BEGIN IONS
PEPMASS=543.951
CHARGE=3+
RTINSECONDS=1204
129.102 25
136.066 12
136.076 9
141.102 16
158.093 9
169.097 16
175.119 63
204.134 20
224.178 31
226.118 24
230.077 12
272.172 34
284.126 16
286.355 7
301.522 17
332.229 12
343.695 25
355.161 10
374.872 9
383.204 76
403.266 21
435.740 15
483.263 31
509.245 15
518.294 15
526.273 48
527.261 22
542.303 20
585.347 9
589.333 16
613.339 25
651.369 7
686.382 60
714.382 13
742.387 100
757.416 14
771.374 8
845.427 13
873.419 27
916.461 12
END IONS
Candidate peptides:
* RLTGNAEMAPADAK[+57.0215]K (prob. 0.50)
* RLTGNAEMAPADAKK[+57.0215] (prob. 0.25)
The fragments leave the site open.
Precursor neutral mass: 1628.831 Da
Identified fragments, taking the likeliest candidate:
- y2, 332.229
- y3, 403.266
- y4, 518.294
- y5, 589.333
- y6, 686.382
- y6^2, 343.695
- y7, 757.416
- b5, 542.303
- b6, 613.339
- b7, 742.387
- b8, 873.419
- y1-H2O, 129.102
- a6, 585.347
- a8, 845.427
- internal-PAD, 284.126
- internal-APAD, 355.161

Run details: The sample under study is from Streptomyces peucetius subsp. caesius. Protease for the digest: trypsin. Mass spectrometer Q Exactive HF, fragmentation HCD.